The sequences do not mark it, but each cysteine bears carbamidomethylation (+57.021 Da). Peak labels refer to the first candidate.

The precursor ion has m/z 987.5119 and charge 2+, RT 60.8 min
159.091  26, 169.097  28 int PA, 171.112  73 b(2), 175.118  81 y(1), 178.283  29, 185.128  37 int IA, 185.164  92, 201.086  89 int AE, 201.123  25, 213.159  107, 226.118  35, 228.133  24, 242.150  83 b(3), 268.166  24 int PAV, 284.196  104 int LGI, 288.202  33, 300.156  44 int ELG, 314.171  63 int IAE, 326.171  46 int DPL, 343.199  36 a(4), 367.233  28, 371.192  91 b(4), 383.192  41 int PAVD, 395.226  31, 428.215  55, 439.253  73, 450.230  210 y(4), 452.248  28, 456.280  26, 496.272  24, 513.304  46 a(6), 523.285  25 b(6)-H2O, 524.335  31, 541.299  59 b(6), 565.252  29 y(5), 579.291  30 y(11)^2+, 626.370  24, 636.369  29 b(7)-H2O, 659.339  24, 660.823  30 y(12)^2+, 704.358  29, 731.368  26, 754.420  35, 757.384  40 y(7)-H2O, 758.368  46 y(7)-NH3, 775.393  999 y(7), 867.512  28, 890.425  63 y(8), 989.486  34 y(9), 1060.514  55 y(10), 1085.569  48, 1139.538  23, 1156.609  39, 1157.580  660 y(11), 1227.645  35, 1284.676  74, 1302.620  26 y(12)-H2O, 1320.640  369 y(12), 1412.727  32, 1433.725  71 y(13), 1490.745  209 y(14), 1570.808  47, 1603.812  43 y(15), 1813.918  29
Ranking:
1. GIAELGIYPAVDPLDSTSR, high
Mods: none; Precursor error: -0.7 ppm; Intensity explained: 77%; Neutral mass: 1973.009 Da

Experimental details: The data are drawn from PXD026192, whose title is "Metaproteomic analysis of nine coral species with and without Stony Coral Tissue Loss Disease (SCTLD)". Recorded for this sample: organism: Dichocoenia stokesii; material: coral nubbin (tissue with skeleton). Digestion protease: trypsin. Instrument for these spectra: Orbitrap Fusion Lumos.